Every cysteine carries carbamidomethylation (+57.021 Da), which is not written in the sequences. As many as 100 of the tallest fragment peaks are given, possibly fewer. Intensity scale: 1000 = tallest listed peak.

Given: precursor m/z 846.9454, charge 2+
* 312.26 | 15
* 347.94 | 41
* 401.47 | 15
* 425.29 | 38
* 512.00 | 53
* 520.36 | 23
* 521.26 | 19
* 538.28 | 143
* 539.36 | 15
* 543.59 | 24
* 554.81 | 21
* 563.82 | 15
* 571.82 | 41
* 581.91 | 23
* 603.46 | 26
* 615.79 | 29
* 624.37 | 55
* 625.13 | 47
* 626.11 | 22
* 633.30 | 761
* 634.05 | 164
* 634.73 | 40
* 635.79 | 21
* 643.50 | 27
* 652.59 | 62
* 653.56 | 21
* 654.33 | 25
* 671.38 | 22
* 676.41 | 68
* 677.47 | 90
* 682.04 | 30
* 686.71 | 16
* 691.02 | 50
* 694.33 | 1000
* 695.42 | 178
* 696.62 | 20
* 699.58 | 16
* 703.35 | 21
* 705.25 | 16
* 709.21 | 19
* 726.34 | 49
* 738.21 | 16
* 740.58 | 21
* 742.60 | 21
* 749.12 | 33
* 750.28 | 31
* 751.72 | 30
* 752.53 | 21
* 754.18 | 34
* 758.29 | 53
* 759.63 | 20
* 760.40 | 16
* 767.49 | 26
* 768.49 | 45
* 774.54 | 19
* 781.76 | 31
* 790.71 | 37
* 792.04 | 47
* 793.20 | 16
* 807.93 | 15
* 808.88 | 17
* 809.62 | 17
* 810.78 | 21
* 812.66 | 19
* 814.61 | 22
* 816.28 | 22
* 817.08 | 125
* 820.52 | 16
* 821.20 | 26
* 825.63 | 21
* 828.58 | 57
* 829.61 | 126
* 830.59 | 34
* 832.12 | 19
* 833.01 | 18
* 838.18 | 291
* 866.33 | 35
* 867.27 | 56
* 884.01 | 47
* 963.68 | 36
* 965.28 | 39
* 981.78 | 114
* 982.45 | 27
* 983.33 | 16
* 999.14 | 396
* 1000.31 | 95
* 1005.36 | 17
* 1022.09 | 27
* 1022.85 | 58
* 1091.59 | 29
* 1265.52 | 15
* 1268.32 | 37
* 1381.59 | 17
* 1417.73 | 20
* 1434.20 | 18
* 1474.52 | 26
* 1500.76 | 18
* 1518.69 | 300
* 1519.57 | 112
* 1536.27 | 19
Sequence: IQADNENVDIRLHR (near certain)
Monoisotopic mass: 1691.8703 Da | Precursor mass error: +3.5 ppm | Backbone bonds with an ion: 6 of 13 | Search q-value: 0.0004 | Protein: Translation initiation factor IF-2 (infB, A0A2T5IKA0) | Taxon: Trichococcus patagoniensis | Precursor neutral mass: 1691.876 Da
Identified fragments: 425.29 = y_3; 633.30 = y_10++; 654.33 = b_6-NH3; 671.38 = b_6; 676.41 = y_5-H2O; 677.47 = y_5-NH3; 694.33 = y_5; 695.42 = y_5 isotope; 726.34 = y_12++; 838.18 = prec-H2O++; 866.33 = b_8-H2O; 867.27 = b_8-NH3; 982.45 = b_9-NH3; 983.33 = b_9-NH3 isotope; 999.14 = b_9; 1000.31 = b_9 isotope; 1518.69 = b_13; 1519.57 = b_13 isotope

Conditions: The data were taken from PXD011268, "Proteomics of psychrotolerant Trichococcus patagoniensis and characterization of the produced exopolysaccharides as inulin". Derived from Trichococcus patagoniensis. Recorded for this sample: strain: DSM 18806T; material: cells; treatment: growth at 0 °C; extract: French press lysate, in-gel tryptic digest; fraction: gel slice b. Proteins were digested with trypsin. These are CID spectra acquired on LTQ Orbitrap. Fragment m/z values are accurate only to about 0.5.